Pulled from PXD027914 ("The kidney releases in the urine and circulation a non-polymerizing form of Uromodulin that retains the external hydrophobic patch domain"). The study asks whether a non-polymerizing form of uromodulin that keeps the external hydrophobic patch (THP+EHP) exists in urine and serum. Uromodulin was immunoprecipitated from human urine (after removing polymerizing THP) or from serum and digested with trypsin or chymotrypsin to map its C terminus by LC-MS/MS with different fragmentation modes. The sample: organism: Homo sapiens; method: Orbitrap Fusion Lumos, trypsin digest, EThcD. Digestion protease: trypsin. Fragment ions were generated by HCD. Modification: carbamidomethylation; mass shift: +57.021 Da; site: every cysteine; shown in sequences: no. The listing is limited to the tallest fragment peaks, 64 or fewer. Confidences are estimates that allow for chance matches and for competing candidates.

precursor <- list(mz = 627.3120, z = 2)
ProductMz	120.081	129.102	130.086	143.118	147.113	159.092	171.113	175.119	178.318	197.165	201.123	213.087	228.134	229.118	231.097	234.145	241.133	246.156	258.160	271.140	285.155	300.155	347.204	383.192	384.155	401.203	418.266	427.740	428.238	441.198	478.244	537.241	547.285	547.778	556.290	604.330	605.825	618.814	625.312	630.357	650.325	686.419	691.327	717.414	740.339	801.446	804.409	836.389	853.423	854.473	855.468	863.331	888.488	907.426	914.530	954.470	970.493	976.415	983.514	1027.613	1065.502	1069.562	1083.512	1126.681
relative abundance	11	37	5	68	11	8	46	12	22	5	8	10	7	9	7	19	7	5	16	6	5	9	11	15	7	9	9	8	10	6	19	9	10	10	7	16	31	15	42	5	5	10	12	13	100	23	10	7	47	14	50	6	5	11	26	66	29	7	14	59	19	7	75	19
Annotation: y1 +R 175.119; y2 +A 246.156; y3 +T 347.204; y4 +M 478.244; y5 +F 625.312; y6 +D 740.339; y7 +I 853.423; y8 +T 954.470; y9 +E 1083.512; b2 +AV 171.113; b3 +E 300.155; b4 +T 401.203; b8 907.426; y7-NH3 836.389; y9-H2O 1065.502; b4-H2O 383.192; a2 143.118; int. VE-CO 201.123; int. ET-H2O 213.087; int. VE 229.118; int. ET 231.097; immonium F 120.081
Potential peptides:
  AVETIDFMTAR, near certain
Modified residues: none
Mass error: -2.2 ppm
Explained intensity: 50%
Backbone bonds with an ion: 9 of 10
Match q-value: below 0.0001
Neutral mass: 1252.609 Da
Residues whose order the peaks leave open: A1-V2